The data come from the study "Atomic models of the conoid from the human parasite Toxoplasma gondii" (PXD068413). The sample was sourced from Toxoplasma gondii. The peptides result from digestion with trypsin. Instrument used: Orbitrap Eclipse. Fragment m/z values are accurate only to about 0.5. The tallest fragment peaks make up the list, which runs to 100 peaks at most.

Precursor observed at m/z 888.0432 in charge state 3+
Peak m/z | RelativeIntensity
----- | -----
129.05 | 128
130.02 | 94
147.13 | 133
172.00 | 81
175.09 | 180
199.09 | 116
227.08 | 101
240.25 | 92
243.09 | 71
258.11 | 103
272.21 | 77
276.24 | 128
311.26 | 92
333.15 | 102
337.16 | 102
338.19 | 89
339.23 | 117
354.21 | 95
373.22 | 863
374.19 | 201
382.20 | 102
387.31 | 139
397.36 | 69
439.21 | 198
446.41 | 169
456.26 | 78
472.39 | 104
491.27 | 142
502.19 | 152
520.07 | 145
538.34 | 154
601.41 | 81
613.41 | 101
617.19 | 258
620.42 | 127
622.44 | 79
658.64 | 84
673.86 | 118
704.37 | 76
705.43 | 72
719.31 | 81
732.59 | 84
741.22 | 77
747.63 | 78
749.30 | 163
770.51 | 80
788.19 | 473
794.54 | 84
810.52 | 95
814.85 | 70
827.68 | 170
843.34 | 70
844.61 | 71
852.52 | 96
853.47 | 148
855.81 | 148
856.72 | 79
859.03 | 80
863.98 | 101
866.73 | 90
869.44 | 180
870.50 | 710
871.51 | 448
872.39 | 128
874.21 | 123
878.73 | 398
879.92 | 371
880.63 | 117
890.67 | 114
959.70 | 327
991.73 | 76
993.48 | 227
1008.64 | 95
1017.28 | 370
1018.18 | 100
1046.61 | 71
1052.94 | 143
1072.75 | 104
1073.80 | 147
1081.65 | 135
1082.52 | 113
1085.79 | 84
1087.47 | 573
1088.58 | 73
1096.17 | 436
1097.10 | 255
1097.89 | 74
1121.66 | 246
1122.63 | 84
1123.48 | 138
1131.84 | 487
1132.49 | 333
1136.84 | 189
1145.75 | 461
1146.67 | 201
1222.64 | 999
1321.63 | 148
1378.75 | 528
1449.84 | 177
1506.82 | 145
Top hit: RDDDDSGGQERDLDNNDDASVPEK, probability 0.99
Mods: none | Intensity explained: 28% | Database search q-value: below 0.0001 | Source protein: ATP-dependent metallopeptidase HflB subfamily protein (TGME49_202630, S8F993) | Residues: 1133-1156 | Organism: Toxoplasma gondii | Neutral mass: 2661.108 Da | Order taken from the database: R1-D2, G7-Q9, R11-D12, L13-D14, N15-D17, A19-S20
Assignments: 129.05 a1 or y1-H2O, 147.13 y1, 258.11 y2-H2O, 272.21 b2, 276.24 y2, 373.22 y3, 374.19 y3 13C, 387.31 b3, 472.39 y4, 502.19 b4, 538.34 b10 2+, 613.41 y6-NH3, 617.19 b5, 673.86 b12 2+, 704.37 b6, 788.19 b14 2+, 794.54 y14 2+, 843.34 y8-NH3, 859.03 y15 2+, 959.70 b17 2+, 1017.28 b18 2+, 1096.17 b20 2+, 1145.75 b21 2+